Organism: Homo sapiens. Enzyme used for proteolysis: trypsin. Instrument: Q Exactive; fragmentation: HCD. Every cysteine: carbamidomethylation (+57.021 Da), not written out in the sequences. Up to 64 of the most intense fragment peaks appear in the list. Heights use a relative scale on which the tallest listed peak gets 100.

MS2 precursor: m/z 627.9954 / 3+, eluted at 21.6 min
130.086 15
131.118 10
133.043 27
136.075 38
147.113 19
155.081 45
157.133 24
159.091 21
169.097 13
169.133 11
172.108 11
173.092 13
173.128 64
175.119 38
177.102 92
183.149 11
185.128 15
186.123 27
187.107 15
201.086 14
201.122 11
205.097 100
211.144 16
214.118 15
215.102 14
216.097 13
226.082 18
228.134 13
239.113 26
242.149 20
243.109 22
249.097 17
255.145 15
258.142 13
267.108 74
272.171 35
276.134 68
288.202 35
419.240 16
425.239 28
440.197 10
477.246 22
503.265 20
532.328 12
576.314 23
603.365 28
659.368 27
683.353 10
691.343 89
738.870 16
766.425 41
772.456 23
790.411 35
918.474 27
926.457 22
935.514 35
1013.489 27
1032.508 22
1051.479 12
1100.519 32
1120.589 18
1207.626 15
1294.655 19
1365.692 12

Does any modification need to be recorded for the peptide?
Nope.

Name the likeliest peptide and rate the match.
GFALQASSGQYIRPMQK (prob. 0.99)

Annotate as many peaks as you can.
ion	m/z
y_1-NH3	130.09
immonium Y	136.08
y_1	147.11
a_2	177.10
b_2	205.10
y_2-NH3	258.14
b_3	276.13
y_4	503.27
y_5	659.37
y_12^2	683.35
y_6	772.46
y_7-NH3	918.47
y_7	935.51
y_9	1120.59
y_10	1207.63
y_11	1294.66
y_12	1365.69

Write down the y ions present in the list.
y1, y4, y5, y6, y7, y9, y10, y11 and y12.